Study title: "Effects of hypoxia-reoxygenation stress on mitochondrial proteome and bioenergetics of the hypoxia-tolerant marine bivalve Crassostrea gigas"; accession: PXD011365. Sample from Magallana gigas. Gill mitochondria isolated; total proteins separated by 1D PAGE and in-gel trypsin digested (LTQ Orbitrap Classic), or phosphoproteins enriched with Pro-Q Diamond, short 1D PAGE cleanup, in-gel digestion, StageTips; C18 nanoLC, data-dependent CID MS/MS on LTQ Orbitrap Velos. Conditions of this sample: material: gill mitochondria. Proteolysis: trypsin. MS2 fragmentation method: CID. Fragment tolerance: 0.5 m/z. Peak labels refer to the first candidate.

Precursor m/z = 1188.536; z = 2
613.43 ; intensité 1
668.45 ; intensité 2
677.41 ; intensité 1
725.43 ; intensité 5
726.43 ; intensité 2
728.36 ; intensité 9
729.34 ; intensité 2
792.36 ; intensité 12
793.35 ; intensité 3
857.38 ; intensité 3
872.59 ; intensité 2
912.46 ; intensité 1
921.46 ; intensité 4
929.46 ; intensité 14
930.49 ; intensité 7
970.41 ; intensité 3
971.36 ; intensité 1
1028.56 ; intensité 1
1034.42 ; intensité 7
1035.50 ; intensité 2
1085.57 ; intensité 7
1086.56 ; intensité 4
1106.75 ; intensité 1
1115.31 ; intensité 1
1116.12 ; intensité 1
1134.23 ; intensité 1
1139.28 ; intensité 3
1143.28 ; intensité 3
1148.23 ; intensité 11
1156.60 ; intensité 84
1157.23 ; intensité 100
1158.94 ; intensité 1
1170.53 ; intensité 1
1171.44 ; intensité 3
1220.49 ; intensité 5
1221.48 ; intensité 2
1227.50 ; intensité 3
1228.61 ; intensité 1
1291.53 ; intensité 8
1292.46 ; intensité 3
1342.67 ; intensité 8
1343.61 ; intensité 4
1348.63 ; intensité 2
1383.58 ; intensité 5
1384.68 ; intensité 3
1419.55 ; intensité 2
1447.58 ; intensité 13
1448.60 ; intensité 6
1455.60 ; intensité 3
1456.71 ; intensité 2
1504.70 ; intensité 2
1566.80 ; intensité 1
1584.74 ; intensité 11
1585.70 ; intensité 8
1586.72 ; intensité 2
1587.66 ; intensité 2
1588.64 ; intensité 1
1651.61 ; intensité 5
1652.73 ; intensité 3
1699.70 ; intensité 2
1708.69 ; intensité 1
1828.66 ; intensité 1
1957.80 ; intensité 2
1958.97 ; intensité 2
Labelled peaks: 725.43 = y_6; 726.43 = y_6 isotope; 728.36 = y_13(2+); 792.36 = b_6; 793.35 = b_6 isotope; 921.46 = b_7; 929.46 = y_8; 930.49 = y_8 isotope; 1028.56 = y_9; 1034.42 = b_8; 1035.50 = b_8 isotope; 1085.57 = y_10; 1086.56 = y_10 isotope; 1156.60 = y_11; 1220.49 = b_9; 1221.48 = b_9 isotope; 1291.53 = b_10; 1292.46 = b_10 isotope; 1342.67 = y_12; 1343.61 = y_12 isotope; 1447.58 = b_12; 1448.60 = b_12 isotope; 1455.60 = y_13; 1456.71 = y_13 isotope; 1504.70 = b_13; 1566.80 = y_14-18; 1584.74 = y_14; 1585.70 = y_14 isotope; 1651.61 = b_14; 1652.73 = b_14 isotope; 1699.70 = y_15; 1708.69 = b_15
Suggested sequence: M(ox)RDEEDEIWAGVGFGPNFYK - confident, 99%
Chemical formula: C107H150N26O34S; Share of listed intensity explained: 59%; Backbone bonds with an ion: 11 of 19; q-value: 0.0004; Observed mass: 2375.057 Da; Stretches of unproven order: M1-E5, P16-K20